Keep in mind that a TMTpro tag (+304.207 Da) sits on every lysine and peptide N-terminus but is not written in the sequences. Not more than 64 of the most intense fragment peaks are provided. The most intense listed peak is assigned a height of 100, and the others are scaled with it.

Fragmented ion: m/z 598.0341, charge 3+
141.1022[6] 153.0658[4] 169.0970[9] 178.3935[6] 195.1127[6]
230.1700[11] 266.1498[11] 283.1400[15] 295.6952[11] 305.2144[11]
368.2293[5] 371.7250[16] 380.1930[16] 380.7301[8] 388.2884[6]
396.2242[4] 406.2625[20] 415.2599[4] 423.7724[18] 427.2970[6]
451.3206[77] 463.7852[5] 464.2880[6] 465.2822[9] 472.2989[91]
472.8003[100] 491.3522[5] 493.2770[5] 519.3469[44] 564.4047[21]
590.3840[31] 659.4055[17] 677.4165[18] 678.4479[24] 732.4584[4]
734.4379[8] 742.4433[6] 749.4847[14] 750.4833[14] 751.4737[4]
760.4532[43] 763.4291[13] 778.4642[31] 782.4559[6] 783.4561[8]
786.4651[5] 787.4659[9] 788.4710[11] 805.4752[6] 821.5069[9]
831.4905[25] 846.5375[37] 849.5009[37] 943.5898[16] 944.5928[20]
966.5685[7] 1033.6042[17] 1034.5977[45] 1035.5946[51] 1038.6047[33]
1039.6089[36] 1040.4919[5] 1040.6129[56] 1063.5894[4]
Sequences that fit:
- TIASTAPPANIK (99%)
Molecular formula: C68[13C]14H140N16[15N]4O23
Theoretical neutral mass: 1791.0751 Da
Precursor error: +3.0 ppm
Cleavages seen: 11 of 11
Protein's organism: Saccharomyces cerevisiae
Measured neutral mass: 1791.080 Da
Labelled peaks:
451.3206 y1
564.4047 y2
678.4479 y3
749.4847 y4
846.5375 y5
423.7724 y5++
943.5898 y6
472.2989 y6++
406.2625 b1
519.3469 b2
590.3840 b3
677.4165 b4
778.4642 b5
849.5009 b6
732.4584 y4-NH3
415.2599 y5-NH3++
463.7852 y6-NH3++
659.4055 b4-H2O
760.4532 b5-H2O
831.4905 b6-H2O
491.3522 a2
821.5069 a6
141.1022 int AP-CO
169.0970 int AP
195.1127 int PP
266.1498 int APP
283.1400 int PAN
380.1930 int PPAN
396.2242 int PANI
493.2770 int PPANI
305.2144 cleaved tag
472.8003 y6++ isotope
944.5928 y6 isotope

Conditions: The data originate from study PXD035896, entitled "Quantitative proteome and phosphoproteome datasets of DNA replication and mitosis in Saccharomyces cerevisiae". Sample: Saccharomyces cerevisiae. Sample details: strain: W303; material: cells; genotype: wild type; medium: YEPD (yeast extract, peptone, glucose); method: TMT isobaric labelling. Proteolysis: trypsin. Fragmented using HCD.